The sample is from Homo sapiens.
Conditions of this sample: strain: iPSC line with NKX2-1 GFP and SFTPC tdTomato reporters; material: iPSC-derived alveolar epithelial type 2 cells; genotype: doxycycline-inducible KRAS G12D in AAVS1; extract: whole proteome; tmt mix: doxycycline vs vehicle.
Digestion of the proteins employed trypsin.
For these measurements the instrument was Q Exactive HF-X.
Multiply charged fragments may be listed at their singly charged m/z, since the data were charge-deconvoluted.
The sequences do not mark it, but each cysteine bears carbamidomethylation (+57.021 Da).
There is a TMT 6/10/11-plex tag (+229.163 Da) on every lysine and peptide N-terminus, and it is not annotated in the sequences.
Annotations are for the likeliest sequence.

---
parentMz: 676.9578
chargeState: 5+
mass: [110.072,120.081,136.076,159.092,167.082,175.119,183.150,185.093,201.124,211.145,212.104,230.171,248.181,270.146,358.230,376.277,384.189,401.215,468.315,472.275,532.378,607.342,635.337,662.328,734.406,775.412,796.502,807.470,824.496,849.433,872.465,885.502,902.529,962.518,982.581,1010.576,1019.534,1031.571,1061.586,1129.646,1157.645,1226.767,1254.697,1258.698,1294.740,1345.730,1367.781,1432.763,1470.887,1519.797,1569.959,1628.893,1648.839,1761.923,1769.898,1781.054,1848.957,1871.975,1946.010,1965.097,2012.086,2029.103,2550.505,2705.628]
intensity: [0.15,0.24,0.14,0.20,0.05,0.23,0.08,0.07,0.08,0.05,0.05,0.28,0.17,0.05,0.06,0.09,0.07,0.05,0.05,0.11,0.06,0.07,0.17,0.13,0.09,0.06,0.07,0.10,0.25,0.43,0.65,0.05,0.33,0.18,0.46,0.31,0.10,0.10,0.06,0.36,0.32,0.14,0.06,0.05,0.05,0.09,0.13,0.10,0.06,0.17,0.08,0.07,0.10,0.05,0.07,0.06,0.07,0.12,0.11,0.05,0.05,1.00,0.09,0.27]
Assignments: y1 376.277, y2 532.378, y6 902.529, y7 1031.571, y9 1258.698, y10 1345.730, y11 1432.763, y12 1519.797, y13 1648.839, y14 1761.923, y15 1848.957, y16 1946.010, b1 358.230, b2 472.275, b3 635.337, b4 734.406, b5 849.433, b6 962.518, b7 1061.586, y6-NH3 885.502, y14-H2O(2+) 872.465, a3 607.342, Y immonium 136.076, whole tag 230.171
Peptide call: QNYVDLVSSLSPSLESSSQVEPGTDRK
Match probability: 99%
Modified residues: only the fixed ones
Molecular formula: C139[13C]8H240N36[15N]2O52
Precursor error: +0.4 ppm
Share of listed intensity explained: 37%
Cleavages seen: 19 of 26
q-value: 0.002
Protein match: Enoyl-CoA delta isomerase 2 (ECI2, O75521)
Protein's organism: Homo sapiens
Observed mass: 3379.753 Da
Order not shown by the fragments: S8-S11, Q19-V20, P22-D25